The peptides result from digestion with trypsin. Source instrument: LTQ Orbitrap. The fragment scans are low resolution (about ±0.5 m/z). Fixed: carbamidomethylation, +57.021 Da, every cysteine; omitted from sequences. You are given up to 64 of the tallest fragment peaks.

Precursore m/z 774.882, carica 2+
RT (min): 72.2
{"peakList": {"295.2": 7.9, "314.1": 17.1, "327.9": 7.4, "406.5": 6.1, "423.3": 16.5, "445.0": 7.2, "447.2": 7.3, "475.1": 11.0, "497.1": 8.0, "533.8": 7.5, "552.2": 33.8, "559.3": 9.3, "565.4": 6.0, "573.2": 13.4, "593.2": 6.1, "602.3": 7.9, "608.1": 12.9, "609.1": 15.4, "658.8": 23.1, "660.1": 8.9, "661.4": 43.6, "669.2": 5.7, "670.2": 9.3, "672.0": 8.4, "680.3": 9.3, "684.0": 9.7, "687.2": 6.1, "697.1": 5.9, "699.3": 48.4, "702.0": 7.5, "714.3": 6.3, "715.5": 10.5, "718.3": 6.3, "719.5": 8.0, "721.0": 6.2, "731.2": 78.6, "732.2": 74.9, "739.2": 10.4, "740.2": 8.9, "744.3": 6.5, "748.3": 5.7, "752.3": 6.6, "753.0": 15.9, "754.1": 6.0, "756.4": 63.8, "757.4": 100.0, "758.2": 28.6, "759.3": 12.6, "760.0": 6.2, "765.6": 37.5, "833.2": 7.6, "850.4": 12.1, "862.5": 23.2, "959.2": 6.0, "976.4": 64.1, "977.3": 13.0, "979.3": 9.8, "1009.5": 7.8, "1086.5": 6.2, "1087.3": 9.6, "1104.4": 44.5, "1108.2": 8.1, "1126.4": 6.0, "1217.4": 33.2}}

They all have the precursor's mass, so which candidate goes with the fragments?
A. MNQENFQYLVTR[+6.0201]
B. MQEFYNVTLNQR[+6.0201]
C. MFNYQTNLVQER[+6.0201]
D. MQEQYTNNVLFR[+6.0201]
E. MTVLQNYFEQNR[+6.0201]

Answer: E, MTVLQNYFEQNR[+6.0201].

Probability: 99%
Peak annotations: 295.2: y2; 314.1: b3-H2O; 423.3: y3; 445.0: b4; 552.2: y4; 573.2: b5; 658.8: y10²⁺; 669.2: b6-H2O; 670.2: b6-NH3; 687.2: b6; 699.3: y5; 765.6: precursor-H2O²⁺; 833.2: b7-NH3; 850.4: b7; 862.5: y6; 976.4: y7; 977.3: y7 iso1; 979.3: b8-H2O; 1086.5: y8-H2O; 1087.3: y8-NH3; 1104.4: y8; 1126.4: b9; 1217.4: y9